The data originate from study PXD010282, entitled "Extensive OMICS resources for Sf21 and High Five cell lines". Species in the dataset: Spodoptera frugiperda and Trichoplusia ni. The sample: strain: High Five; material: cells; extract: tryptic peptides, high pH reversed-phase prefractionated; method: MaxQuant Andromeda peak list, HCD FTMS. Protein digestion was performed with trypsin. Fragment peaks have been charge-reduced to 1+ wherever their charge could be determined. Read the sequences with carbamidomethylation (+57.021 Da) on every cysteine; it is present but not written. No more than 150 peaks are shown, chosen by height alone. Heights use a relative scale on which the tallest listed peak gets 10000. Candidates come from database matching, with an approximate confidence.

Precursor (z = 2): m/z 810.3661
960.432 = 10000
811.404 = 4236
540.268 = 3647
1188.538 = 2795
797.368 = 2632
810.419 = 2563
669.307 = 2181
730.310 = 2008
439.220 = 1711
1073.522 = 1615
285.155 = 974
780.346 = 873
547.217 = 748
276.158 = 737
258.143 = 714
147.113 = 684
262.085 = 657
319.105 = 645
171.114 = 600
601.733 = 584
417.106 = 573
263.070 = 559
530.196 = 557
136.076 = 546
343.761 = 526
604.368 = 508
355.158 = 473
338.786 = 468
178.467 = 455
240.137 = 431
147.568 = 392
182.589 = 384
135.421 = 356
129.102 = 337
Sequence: LGNM(ox)DIYQETYEK
Confidence: 0.99
Modified residues: oxidation on M4 | Molecular formula: C70H106N16O26S | Monoisotopic mass: 1618.7185 Da | Precursor mass error: -0.5 ppm | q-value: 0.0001 | Stretches of unproven order: L1-G2
Identified fragments: 147.113 -> y1; 276.158 -> y2; 439.220 -> y3; 540.268 -> y4; 669.307 -> y5; 797.368 -> y6; 960.432 -> y7; 1073.522 -> y8; 1188.538 -> y9; 171.114 -> b2; 285.155 -> b3; 547.217 -> b5; 129.102 -> y1-H2O; 258.143 -> y2-H2O; 780.346 -> y6-NH3; 530.196 -> b5-NH3; 262.085 -> internal NM(ox); 263.070 -> internal M(ox)D; 319.105 -> internal GNM(ox); 136.076 -> immonium Y